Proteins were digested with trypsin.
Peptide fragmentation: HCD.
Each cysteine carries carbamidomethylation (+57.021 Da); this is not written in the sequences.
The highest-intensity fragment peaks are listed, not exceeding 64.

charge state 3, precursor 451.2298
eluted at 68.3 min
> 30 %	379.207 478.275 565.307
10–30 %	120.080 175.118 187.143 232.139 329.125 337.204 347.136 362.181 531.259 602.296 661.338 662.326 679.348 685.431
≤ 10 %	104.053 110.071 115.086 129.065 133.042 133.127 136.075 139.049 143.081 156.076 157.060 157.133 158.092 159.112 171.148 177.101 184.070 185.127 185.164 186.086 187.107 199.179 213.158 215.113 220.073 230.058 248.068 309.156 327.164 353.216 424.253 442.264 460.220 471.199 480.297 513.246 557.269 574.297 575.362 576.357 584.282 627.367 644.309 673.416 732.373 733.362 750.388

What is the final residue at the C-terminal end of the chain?
R = arginine.

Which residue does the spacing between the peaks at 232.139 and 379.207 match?
The interval measures 147.068 and matches phenylalanine (F), residue mass 147.068.

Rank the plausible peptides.
CSVLAAANSVFGR
Match confidence: 99%
Alternatives: n/a

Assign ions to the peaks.
379.21: y3
565.31: y5
478.28: y4
679.35: y6
120.08: Imm-F
329.13: b3-H2O
232.14: y2
347.14: b3
175.12: y1
662.33: y6-NH3
362.18: y3-NH3
602.30: b6
531.26: b5
661.34: y6-H2O
133.04: a1
733.36: y7-NH3
513.25: b5-H2O
185.16: int. VL-CO
159.11: int. SV-CO
186.09: int. AN
158.09: y1-NH3
248.07: b2
215.11: y2-NH3
460.22: b4
750.39: y7
115.09: int. AA-CO
185.13: int. LA
584.28: b6-H2O
220.07: a2
157.13: int. LA-CO
143.08: int. AA
230.06: b2-H2O
187.11: int. SV
574.30: a6
732.37: y7-H2O
213.16: int. VL

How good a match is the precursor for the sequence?
Error -2.8 ppm vs. calculated m/z 451.2311.

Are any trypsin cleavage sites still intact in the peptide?
The peptide contains none.

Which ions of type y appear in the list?
y1, y2, y3, y4, y5, y6 and y7.